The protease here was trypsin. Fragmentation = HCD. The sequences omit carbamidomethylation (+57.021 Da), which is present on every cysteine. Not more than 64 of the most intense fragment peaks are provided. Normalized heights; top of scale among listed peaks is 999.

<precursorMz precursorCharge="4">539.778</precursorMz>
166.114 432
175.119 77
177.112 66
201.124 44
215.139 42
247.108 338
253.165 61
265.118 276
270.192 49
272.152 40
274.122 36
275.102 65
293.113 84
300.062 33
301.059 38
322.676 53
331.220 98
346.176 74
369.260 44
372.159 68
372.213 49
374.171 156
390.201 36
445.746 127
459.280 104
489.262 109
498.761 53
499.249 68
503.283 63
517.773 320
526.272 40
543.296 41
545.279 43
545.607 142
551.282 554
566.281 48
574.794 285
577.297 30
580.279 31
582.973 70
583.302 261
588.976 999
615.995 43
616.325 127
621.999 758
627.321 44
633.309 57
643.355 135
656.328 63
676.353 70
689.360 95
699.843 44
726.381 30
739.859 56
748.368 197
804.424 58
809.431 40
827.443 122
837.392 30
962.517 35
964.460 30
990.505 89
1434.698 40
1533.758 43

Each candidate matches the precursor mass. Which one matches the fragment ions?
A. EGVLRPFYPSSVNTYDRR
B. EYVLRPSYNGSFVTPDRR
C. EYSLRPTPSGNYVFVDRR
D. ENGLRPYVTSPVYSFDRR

B, namely EYVLRPSYNGSFVTPDRR. Matched ions (b and y): 5 for A, 20 for B, 6 for C and 4 for D.

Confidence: 99%
Explained peaks: 166.114 y(2)^2; 175.119 y(1); 201.124 int VT; 265.118 a(2); 270.192 int LR; 272.152 y(4)^2; 275.102 b(2)-H2O; 293.113 b(2); 322.676 y(5)^2; 331.220 y(2); 369.260 int VLR; 372.213 y(6)^2; 374.171 b(3)-H2O; 445.746 y(7)^2; 489.262 y(8)^2; 499.249 y(13)^3; 517.773 y(9)^2; 526.272 y(4)-NH3; 543.296 y(4); 551.282 y(14)^3; 566.281 y(10)-NH3^2; 574.794 y(10)^2; 588.976 y(15)^3; 621.999 y(16)^3; 627.321 y(5)-NH3; 643.355 b(5)-H2O; 656.328 y(11)^2; 676.353 y(17)^3; 699.843 y(12)^2; 739.859 y(13)-NH3^2; 748.368 y(13)^2; 827.443 b(7)-H2O; 990.505 b(8)-H2O